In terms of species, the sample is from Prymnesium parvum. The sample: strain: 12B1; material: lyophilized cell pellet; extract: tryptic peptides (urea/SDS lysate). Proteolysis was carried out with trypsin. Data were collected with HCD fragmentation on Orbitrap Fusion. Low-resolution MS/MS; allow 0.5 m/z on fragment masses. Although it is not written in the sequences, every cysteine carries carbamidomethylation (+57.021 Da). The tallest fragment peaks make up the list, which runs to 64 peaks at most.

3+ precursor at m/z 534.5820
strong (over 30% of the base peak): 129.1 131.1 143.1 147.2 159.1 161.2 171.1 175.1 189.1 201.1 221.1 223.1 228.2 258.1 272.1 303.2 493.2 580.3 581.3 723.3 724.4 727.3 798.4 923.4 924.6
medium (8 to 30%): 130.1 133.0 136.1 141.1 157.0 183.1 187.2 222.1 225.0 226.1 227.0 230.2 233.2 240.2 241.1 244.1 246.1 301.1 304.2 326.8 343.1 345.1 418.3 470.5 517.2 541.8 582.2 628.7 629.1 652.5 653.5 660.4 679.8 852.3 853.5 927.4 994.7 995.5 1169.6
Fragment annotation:
175.1  y1 +R
303.2  y2 +K
418.3  y3 +D
581.3  y4 +Y
723.3  y6 +AA
852.3  y7 +E
923.4  y8 +A
541.8  y10 2+ +SA
628.7  y12 2+ +SS
159.1  b2 +AS
246.1  b3 +S
157.0  y1-H2O
141.1  b2-H2O
131.1  a2
136.1  Imm-Y
582.2  y4 M+1
724.4  y6 M+1
Possible peptides:
  ASSTSSSAAEAAYDKR	99%
Modifications: none
Molecular formula: C64H104N20O28
Theoretical neutral mass: 1600.7329 Da
Precursor mass error: -5.4 ppm
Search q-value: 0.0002
Organism: Prymnesium parvum
Neutral mass: 1600.724 Da